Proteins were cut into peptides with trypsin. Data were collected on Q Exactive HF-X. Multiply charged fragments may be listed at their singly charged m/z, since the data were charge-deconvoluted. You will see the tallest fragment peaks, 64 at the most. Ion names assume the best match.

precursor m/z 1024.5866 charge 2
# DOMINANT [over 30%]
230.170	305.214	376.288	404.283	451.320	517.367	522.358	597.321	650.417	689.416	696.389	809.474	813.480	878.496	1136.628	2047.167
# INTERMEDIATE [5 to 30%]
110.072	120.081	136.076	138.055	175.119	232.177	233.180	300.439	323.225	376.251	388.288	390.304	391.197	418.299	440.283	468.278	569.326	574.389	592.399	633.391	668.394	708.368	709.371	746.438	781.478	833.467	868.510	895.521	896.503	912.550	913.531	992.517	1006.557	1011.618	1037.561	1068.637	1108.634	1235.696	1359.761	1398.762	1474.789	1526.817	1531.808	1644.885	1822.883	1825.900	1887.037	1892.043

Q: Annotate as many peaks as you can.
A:
451.320: y1
522.358: y2
650.417: y3
813.480: y4
912.550: y5
1011.618: y6
1068.637: y7
1359.761: y10
1474.789: y11
1531.808: y12
1644.885: y13
404.283: b1
517.367: b2
574.389: b3
689.416: b4
746.438: b5
833.467: b6
1037.561: b8
1136.628: b9
1235.696: b10
1398.762: b11
1526.817: b12
633.391: y3-NH3
895.521: y5-NH3
376.288: a1
1108.634: a9
391.197: internal VYQ
120.081: imm F
136.076: imm Y
305.214: intact tag

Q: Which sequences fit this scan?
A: (+304.21)-VIGN(+0.98)GSFGVVYQAK(+304.21) (prob. 0.99)